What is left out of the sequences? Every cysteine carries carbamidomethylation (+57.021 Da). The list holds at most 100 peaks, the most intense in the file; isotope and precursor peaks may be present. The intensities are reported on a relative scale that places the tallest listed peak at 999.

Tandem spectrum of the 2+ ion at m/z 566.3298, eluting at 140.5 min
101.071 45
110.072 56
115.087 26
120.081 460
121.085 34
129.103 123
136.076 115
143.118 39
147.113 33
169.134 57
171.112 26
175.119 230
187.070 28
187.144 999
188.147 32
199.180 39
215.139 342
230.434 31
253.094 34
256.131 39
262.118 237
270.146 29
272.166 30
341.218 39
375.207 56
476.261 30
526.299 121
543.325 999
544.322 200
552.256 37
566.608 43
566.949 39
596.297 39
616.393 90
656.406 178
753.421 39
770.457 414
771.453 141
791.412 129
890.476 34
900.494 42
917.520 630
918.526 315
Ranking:
- TLFNLPSAIR (confidence 99%)
Modified residues: none | Chemical formula: C52H86N14O14 | Precursor error: +0.2 ppm | Bond coverage: 5 of 9 | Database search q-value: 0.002 | Order not shown by the fragments: T1-L2, P6-I9
Explained peaks: 120.08 [imm F], 121.09 [imm F M+1], 175.12 [y1], 187.14 [a2], 188.15 [a2 M+1], 215.14 [b2], 256.13 [internal-PSA], 262.12 [internal-FN], 272.17 [y5 2+], 526.30 [y5-NH3], 543.33 [y5], 656.41 [y6], 753.42 [y7-NH3], 770.46 [y7], 771.45 [y7 M+1], 900.49 [y8-NH3], 917.52 [y8], 918.53 [y8 M+1]

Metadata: Cleavage enzyme: trypsin. Mass spectrometer: Q Exactive.